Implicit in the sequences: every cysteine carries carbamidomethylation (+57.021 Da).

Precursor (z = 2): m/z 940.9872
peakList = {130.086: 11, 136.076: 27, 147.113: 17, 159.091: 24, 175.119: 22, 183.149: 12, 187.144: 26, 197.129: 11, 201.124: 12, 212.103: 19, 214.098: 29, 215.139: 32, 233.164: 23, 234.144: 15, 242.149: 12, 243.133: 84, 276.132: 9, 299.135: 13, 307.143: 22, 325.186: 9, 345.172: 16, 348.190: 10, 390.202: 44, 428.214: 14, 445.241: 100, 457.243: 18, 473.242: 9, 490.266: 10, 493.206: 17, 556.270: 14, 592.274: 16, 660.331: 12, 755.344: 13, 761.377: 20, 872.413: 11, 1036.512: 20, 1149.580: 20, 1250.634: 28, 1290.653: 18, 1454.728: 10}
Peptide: LEFIQTLFQTSQPNSK 0.99
Modified residues: none
Molecular formula: C85H133N21O27
Intensity explained: 60%
Measured neutral mass: 1879.960 Da
Order taken from the database: L1-E2, I4-Q5, F8-Q9, S11-Q12
Labelled peaks: 147.11 y(1); 234.14 y(2); 348.19 y(3); 445.24 y(4); 660.33 y(6); 761.38 y(7); 1036.51 y(9); 1149.58 y(10); 1250.63 y(11); 243.13 b(2); 390.20 b(3); 130.09 y(1)-17; 428.21 y(4)-17; 556.27 y(5)-17; 872.41 y(8)-17; 215.14 a(2); 212.10 PN internal; 242.15 IQ internal; 276.13 FQ internal; 299.14 PNS internal; 490.27 FIQT internal

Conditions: Organism(s): Schistosoma mansoni. Adult worms perfused from mice at 45 days, fixed in RNAlater, microdissected; sonicated, RapiGest denaturation, reduction/alkylation, trypsin digestion; nano-LC-MS/MS DDA on Q Exactive HF, Orbitrap Fusion (CID/HCD) or Q Exactive (geLC). Recorded for this sample: material: male head; time: adult, 45 days after mouse infection; sex: male. Protein cleavage by trypsin.